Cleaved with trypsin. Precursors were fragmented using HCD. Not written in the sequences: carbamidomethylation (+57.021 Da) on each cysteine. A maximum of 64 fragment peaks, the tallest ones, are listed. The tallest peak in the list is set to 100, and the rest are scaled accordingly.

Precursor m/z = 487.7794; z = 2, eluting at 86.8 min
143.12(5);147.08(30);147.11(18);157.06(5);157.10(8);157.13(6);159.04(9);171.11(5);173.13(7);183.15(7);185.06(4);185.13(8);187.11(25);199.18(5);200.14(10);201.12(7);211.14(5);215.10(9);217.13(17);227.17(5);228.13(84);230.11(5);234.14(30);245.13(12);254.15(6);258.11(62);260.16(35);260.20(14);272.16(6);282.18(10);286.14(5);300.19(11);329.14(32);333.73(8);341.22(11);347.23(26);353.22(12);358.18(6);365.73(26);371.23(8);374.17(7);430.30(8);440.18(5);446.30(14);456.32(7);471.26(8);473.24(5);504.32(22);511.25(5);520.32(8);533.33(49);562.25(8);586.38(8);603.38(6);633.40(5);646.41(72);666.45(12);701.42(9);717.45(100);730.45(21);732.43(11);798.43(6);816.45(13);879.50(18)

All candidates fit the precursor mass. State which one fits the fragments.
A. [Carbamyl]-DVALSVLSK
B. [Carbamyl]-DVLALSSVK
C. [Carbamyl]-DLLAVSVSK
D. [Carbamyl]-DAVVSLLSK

Choice A, [Carbamyl]-DVALSVLSK.

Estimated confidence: near certain, 99%
Fragment assignments: 143.12 (int VA-CO), 147.11 (y1), 157.13 (int AL-CO), 159.04 (b1), 171.11 (int VA), 173.13 (int LS-CO), 185.13 (int AL), 187.11 (int SV), 201.12 (int LS), 230.11 (a2), 234.14 (y2), 254.15 (int ALS-H2O), 258.11 (b2), 272.16 (int ALS), 282.18 (int LSV-H2O), 300.19 (int LSV), 329.14 (b3), 347.23 (y3), 371.23 (int VALS), 446.30 (y4), 511.25 (b5-H2O), 533.33 (y5), 646.41 (y6), 717.45 (y7)